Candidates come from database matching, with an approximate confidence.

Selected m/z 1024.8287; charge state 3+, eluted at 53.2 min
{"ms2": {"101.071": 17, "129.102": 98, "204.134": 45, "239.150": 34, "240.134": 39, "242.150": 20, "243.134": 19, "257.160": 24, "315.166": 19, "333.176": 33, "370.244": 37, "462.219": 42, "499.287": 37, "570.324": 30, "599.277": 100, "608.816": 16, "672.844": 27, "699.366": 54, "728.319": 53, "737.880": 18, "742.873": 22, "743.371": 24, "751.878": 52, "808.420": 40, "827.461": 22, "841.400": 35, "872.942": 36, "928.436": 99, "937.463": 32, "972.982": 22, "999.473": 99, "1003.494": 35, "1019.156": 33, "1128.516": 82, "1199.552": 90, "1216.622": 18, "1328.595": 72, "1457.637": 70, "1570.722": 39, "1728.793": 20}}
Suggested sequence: KQLEAEKM(+15.99)ELQSALEEAEASLEHEEGK
Assignment confidence: 0.99
Modified residues: oxidation on M8; Formula: C128H210N34O51S; Calculated mass: 3071.4605 Da; Precursor mass error: +1.2 ppm; Share of listed intensity explained: 99%; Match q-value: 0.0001; Species: Homo sapiens; Stretches of unproven order: K1-Q2, M8-L10, S12-A13, G26-K27
Interpreted peaks: {"immonium Q": 101.071, "y1-H2O": 129.102, "y2": 204.134, "b2-H2O": 239.150, "b2-NH3": 240.134, "QL internal": 242.150, "LE internal": 243.134, "b2": 257.160, "y3-H2O": 315.166, "y3": 333.176, "b3": 370.244, "y4": 462.219, "b4": 499.287, "b5": 570.324, "y5": 599.277, "b10^2": 608.816, "b11^2": 672.844, "b6": 699.366, "y6": 728.319, "b13-H2O^2": 742.873, "b13-NH3^2": 743.371, "b13^2": 751.878, "b14^2": 808.420, "b7": 827.461, "y7": 841.400, "b15^2": 872.942, "y8": 928.436, "b16^2": 937.463, "b17^2": 972.982, "y9": 999.473, "p-CH4SO^3": 1003.494, "p-NH3^3": 1019.156, "y10": 1128.516, "y11": 1199.552, "b10": 1216.622, "y12": 1328.595, "y13": 1457.637, "y14": 1570.722, "y16": 1728.793}

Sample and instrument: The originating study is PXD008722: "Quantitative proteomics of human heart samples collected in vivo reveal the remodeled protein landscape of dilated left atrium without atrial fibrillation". Sample organism: Homo sapiens. Conditions of this sample: material: right atrium biopsy; clinical group: mitral valve regurgitation; fraction: 9. Digested with trypsin. Acquired on Q Exactive with HCD.